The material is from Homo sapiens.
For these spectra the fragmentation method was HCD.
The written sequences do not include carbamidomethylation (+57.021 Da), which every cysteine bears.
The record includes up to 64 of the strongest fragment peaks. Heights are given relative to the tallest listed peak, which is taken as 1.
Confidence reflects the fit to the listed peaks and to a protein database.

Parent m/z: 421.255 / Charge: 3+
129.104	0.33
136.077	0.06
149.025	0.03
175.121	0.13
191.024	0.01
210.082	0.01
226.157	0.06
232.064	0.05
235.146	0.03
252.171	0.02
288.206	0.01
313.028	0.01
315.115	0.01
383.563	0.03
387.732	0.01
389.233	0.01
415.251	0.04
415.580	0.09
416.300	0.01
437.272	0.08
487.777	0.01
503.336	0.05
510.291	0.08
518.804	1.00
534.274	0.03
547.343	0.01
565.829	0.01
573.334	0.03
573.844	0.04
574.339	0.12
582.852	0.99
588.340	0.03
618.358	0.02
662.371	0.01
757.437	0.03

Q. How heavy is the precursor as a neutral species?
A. Computed: 1260.743 Da. Method: (m/z − 1.00728) × 3.

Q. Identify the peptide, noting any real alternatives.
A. PKYVRDSKIR (99%)

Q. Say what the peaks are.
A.
136.077: imm. Y
175.121: y1
226.157: b2
252.171: y4^2
288.206: y2
387.732: y6^2
415.251: parent-H2O^3
415.580: parent-NH3^3
416.300: y3
437.272: y7^2
487.777: b8^2
503.336: y4
510.291: y8-NH3^2
518.804: y8^2
534.274: YVRD internal
547.343: KYVR internal
573.844: y9-H2O^2
574.339: y9-NH3^2
582.852: y9^2
618.358: y5
757.437: y6-NH3

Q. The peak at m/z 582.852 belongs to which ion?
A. For m/z 582.852, the assignment is y9^2: the last 9 residues (KYVRDSKIR), charge 2+.